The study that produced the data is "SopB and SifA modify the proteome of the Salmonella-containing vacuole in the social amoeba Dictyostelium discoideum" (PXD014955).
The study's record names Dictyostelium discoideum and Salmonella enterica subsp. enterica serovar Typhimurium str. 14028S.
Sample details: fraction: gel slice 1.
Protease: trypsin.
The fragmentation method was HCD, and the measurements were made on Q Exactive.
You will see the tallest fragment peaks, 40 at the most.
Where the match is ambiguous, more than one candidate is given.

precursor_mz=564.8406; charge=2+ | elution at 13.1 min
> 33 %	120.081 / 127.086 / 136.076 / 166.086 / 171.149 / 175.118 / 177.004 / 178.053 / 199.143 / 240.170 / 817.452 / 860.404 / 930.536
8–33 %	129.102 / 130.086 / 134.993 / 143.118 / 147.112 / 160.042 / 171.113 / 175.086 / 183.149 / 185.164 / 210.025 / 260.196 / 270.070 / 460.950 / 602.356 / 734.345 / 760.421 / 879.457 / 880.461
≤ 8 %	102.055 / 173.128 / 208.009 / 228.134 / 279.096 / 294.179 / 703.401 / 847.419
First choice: VVLGGTSILNR (99%)
Formula: C49H89N15O15; Share of listed intensity explained: 35%; Source protein: Vacuolar protein sorting-associated protein 45 (vps45, Q54GE3); Taxon: Dictyostelium discoideum
Marked peaks: y1 = 175.12 | y5 = 602.36 | y6 = 703.40 | y7 = 760.42 | y8 = 817.45 | y9 = 930.54 | b2 = 199.14 | a2 = 171.15 | internal LGG = 228.13